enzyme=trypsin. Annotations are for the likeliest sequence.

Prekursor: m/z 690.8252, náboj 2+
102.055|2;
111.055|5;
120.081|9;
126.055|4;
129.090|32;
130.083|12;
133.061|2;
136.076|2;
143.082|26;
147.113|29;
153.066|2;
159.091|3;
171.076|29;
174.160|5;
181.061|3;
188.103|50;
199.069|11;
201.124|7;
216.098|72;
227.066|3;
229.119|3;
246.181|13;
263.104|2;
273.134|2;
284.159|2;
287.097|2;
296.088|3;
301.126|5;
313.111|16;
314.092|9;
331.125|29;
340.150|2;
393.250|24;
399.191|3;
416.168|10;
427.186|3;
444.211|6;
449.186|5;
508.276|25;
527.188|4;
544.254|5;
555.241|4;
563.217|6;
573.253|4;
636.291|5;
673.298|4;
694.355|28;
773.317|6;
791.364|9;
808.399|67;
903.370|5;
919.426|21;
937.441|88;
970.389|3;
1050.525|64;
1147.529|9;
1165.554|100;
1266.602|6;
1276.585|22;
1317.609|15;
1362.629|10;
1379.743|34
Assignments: y1 at 147.11; y2 at 246.18; y3 at 393.25; y4 at 508.28; y5 at 694.36; y6 at 808.40; y7 at 937.44; y8 at 1050.53; y9 at 1165.55; y10 at 1266.60; b2 at 216.10; b3 at 331.13; b4 at 444.21; b5 at 573.25; y7-H2O at 919.43; b2-NH3 at 199.07; b3-H2O at 313.11; b4-NH3 at 427.19; b5-H2O at 555.24; b8-H2O at 970.39; a2 at 188.10; internal DL-CO at 201.12; internal DL at 229.12; internal DF at 263.10; internal WDF at 449.19; E immonium at 102.06; F immonium at 120.08; W immonium at 159.09
Interpretation: NTDLENWDFVK (confidence 99%)
Modifications: none | Molecular formula: C62H89N15O21 | Theoretical neutral mass: 1379.6357 Da | Precursor error: +0.1 ppm | Bonds covered: 10 of 10 | Neutral mass: 1379.636 Da